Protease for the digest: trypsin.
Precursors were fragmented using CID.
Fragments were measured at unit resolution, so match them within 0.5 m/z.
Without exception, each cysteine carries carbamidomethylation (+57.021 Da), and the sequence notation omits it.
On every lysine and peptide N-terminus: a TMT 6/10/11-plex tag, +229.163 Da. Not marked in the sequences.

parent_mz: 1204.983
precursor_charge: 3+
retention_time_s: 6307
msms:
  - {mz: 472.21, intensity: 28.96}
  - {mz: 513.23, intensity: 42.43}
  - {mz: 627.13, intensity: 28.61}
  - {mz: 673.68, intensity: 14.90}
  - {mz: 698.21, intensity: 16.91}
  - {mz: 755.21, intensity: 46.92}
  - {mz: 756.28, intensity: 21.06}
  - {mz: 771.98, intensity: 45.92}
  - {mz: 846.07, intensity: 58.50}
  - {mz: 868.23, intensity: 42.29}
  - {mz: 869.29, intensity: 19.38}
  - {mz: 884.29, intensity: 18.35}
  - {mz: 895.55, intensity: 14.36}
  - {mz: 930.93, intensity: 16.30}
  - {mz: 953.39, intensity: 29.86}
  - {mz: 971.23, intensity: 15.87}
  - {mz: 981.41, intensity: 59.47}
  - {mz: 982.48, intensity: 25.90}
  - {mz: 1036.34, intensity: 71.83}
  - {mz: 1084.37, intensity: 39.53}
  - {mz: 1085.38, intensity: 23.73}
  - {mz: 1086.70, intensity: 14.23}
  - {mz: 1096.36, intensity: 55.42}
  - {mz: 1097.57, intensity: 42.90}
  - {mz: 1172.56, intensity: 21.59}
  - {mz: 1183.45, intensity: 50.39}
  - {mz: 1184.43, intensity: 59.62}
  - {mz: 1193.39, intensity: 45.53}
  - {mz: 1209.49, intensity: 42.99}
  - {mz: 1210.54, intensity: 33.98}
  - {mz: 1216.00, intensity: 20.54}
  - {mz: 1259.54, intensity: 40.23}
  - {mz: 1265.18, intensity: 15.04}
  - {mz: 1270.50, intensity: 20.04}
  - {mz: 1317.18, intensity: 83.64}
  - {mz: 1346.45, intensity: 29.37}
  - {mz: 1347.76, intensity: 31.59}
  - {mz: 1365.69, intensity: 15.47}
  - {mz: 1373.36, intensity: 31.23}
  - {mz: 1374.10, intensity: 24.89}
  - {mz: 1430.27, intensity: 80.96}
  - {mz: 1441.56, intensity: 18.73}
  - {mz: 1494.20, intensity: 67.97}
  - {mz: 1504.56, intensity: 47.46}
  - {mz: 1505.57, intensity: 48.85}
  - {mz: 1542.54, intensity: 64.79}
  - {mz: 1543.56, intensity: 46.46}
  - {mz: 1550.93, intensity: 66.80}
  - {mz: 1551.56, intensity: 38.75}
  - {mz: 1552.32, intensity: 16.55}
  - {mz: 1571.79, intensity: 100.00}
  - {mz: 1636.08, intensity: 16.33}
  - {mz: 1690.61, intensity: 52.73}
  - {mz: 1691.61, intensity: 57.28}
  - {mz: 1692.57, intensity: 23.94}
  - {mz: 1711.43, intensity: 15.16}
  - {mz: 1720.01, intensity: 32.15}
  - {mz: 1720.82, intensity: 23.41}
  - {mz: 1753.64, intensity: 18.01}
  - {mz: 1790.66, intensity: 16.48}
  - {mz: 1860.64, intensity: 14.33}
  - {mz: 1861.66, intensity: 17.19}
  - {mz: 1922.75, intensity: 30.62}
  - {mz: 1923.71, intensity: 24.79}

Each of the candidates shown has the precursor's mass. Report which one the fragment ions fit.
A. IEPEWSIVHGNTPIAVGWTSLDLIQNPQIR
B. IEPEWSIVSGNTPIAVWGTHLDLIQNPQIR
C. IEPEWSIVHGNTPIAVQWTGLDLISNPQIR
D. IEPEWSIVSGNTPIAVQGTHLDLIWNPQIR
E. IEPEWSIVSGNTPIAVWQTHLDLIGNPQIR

IEPEWSIVSGNTPIAVWGTHLDLIQNPQIR, choice B.

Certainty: 99%
Assigned peaks:
- b2, 472.21
- y4, 513.23
- y5, 627.13
- y11^2+, 673.68
- b4, 698.21
- y6, 755.21
- y6 isotope, 756.28
- y7, 868.23
- y7 isotope, 869.29
- b5, 884.29
- y15^2+, 895.55
- y16^2+, 930.93
- b6, 971.23
- y8, 981.41
- y8 isotope, 982.48
- y18^2+, 1036.34
- b7, 1084.37
- b7 isotope, 1085.38
- y19^2+, 1086.70
- y9, 1096.36
- y21^2+, 1172.56
- b8, 1183.45
- b20-H2O^2+, 1193.39
- y10, 1209.49
- y10 isotope, 1210.54
- y22^2+, 1216.00
- b21^2+, 1259.54
- y23^2+, 1265.18
- b9, 1270.50
- y11, 1346.45
- b23^2+, 1373.36
- b11, 1441.56
- b25^2+, 1494.20
- y13, 1504.56
- y13 isotope, 1505.57
- b12, 1542.54
- b12 isotope, 1543.56
- b26^2+, 1550.93
- y28^2+, 1571.79
- y29^2+, 1636.08
- y14, 1690.61
- y14 isotope, 1691.61
- b29^2+, 1720.01
- b16, 1922.75
- b16 isotope, 1923.71